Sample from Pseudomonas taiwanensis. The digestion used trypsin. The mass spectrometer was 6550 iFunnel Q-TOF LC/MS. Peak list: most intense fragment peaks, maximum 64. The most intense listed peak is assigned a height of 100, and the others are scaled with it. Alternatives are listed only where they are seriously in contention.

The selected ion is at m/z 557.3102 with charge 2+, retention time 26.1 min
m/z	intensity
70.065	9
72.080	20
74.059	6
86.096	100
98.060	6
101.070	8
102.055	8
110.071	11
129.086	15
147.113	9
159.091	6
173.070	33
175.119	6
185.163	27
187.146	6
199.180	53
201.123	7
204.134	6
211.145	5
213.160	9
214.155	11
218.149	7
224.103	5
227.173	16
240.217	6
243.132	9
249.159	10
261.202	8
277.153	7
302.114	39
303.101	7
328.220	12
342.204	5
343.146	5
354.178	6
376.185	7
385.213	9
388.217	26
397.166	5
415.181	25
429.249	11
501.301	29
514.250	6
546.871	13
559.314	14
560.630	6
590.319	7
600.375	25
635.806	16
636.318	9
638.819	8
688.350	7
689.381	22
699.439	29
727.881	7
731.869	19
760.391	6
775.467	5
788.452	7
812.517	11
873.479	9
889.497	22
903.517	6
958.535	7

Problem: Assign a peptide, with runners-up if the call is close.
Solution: GDEIVVLPSGK
Conf.: secure, 99%
Alternatives: nothing close

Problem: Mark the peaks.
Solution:
mz,ion
86.096,imm. L/I
501.301,y5
699.439,y7
388.217,y4
415.181,b4
600.375,y6
72.080,imm. V
812.517,y8
70.065,imm. P
147.113,y1
102.055,imm. E
204.134,y2
514.250,b5
342.204,internal-EIV
397.166,b4-H2O

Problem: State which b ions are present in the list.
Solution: b4 and b5.

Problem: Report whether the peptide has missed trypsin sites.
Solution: No missed cleavages.

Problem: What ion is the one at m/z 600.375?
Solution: At m/z 600.375: y6, corresponding to the last 6 residues (VLPSGK), charge 1+.